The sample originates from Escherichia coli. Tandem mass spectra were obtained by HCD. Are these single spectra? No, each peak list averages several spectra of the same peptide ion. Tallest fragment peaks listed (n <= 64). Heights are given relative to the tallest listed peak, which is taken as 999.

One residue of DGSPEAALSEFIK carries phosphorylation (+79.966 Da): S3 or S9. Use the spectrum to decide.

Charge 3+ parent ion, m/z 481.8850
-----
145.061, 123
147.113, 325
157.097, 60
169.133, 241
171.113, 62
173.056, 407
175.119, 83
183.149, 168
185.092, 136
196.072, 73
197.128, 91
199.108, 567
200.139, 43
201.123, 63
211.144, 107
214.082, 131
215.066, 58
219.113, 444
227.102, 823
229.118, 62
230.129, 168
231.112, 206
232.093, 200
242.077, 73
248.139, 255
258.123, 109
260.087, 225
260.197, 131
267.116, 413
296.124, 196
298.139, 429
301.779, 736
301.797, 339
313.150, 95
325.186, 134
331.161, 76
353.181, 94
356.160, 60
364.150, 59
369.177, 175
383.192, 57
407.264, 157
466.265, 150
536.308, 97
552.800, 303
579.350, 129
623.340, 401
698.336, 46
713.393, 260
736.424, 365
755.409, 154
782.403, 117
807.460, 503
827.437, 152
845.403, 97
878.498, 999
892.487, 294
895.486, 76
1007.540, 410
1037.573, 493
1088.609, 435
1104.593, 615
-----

Position of the modification: S3. Written out: DGS(+79.97)PEAALSEFIK. y7+ at 807.460, y8+ at 878.498 and y10+ at 1104.593: consistent with S3, not with S9.

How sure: 0.99
Marked peaks:
147.113: y1+
260.197: y2+
407.264: y3+
536.308: y4+
623.340: y5+
736.424: y6+
807.460: y7+
878.498: y8+
1007.540: y9+
1104.593: y10+
552.800: y10++
173.056: b2+
242.077: b3-H3PO4+
145.061: a2+
298.139: internal PEA
364.150: internal SEF
369.177: internal PEAA